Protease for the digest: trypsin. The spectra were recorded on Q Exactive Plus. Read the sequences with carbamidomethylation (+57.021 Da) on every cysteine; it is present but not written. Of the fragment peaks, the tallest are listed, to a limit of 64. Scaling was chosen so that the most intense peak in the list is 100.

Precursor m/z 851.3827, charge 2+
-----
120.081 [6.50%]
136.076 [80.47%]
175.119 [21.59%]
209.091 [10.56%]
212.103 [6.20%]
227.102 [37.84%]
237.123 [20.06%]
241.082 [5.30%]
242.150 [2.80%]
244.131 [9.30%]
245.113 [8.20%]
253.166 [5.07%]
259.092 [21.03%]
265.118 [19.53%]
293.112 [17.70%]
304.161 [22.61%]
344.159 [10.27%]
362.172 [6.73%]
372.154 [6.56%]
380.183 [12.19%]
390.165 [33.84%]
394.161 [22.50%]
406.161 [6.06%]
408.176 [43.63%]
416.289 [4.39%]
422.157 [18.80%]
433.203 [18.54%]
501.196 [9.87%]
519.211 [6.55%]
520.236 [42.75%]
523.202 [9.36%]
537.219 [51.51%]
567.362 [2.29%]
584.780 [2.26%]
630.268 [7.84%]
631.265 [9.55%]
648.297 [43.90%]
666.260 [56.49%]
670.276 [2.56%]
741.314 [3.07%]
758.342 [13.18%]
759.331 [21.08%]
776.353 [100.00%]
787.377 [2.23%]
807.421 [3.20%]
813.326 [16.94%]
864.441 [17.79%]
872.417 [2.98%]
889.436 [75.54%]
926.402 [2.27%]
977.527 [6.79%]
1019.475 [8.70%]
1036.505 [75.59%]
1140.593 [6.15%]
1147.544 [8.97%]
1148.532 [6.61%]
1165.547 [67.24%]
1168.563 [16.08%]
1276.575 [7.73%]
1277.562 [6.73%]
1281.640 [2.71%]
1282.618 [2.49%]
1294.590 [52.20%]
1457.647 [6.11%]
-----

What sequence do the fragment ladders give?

The precursor ion (m/z 851.3827, charge 2+) has a neutral mass of 1700.751 Da.

Here is the y series, read from the C-terminus and starting from water plus a proton (19.018):
y1 175.119: +156.101 = R
y2 304.161: +129.042 = E
y3 433.203: +129.042 = E
y4 520.236: +87.033 = S
y5 648.297: +128.061 = Q
y6 776.353: +128.056 = Q
y7 889.436: +113.083 = L/I
y8 1036.505: +147.069 = F
y9 1165.547: +129.042 = E
y10 1294.590: +129.043 = E
y11 1457.647: +163.057 = Y
The whole peptide (MH+) lies 244.11 above the last y ion, matching possibly F + P, or L/I + M

We read the b series from the N-terminus, starting from a proton (1.007):
b2 245.113: +244.106 = possibly F + P, or L/I + M, or M(+15.99) + P
b3 408.176: +163.063 = Y
b4 537.219: +129.043 = E
b5 666.260: +129.041 = E
b6 813.326: +147.066 = F

What the steps support is [gap 244.106]YEEFLQQSEER; they leave the rest open. L = Leu or Ile.

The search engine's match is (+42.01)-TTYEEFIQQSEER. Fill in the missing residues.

(+42.01)-TT weighs 244.106, for the gap of 244.106.
The peptide's calculated mass is 1700.753 Da.

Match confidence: 0.99
Fragment matches:
* 120.08 = F immonium
* 136.08 = Y immonium
* 175.12 = y1
* 227.10 = b2-H2O
* 237.12 = int(TY-CO)
* 241.08 = int(EE-H2O)
* 242.15 = int(IQ)
* 245.11 = b2
* 259.09 = int(EE)
* 265.12 = int(TY)
* 293.11 = int(YE)
* 304.16 = y2
* 344.16 = int(QQS)
* 380.18 = a3
* 390.17 = b3-H2O
* 394.16 = int(TYE)
* 406.16 = int(EEF)
* 408.18 = b3
* 422.16 = int(YEE)
* 433.20 = y3
* 519.21 = b4-H2O
* 520.24 = y4
* 523.20 = int(TYEE)
* 537.22 = b4
* 631.27 = y5-NH3
* 648.30 = y5
* 666.26 = b5
* 758.34 = y6-H2O
* 759.33 = y6-NH3
* 776.35 = y6
* 813.33 = b6
* 872.42 = y7-NH3
* 889.44 = y7
* 1019.48 = y8-NH3
* 1036.51 = y8
* 1147.54 = y9-H2O
* 1165.55 = y9
* 1276.58 = y10-H2O
* 1277.56 = y10-NH3
* 1294.59 = y10
* 1457.65 = y11